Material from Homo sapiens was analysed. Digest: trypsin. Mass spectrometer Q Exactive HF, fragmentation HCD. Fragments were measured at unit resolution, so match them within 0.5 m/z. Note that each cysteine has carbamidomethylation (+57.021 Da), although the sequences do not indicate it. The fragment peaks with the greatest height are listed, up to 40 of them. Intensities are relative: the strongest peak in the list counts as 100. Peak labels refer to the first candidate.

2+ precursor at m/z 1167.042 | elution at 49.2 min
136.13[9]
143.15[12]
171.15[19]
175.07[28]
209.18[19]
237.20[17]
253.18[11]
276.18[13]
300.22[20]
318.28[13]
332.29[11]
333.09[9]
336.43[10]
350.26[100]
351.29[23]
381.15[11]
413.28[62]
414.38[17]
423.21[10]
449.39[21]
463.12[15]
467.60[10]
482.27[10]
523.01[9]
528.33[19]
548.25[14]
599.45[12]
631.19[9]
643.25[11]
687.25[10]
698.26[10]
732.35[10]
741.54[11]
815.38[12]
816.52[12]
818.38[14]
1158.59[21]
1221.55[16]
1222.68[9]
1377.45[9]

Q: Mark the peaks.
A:
- 136.13: imm Y
- 143.15: a2
- 171.15: b2
- 175.07: y1
- 276.18: y2
- 300.22: b3
- 413.28: y3
- 414.38: y3 M+1
- 463.12: b4
- 528.33: y4
- 548.25: a5
- 643.25: y5
- 732.35: y12-H2O++
- 741.54: y12++

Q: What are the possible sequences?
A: GLEYLYLSVHDEDRDDHTR
ID confidence: very strong

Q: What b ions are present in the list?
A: b2, b3 and b4.

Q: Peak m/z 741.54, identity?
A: The ion observed at m/z 741.54 is y12++. It represents the last 12 residues (SVHDEDRDDHTR), charge 2+.

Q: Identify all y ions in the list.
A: y1, y2, y3, y4, y5 and y12.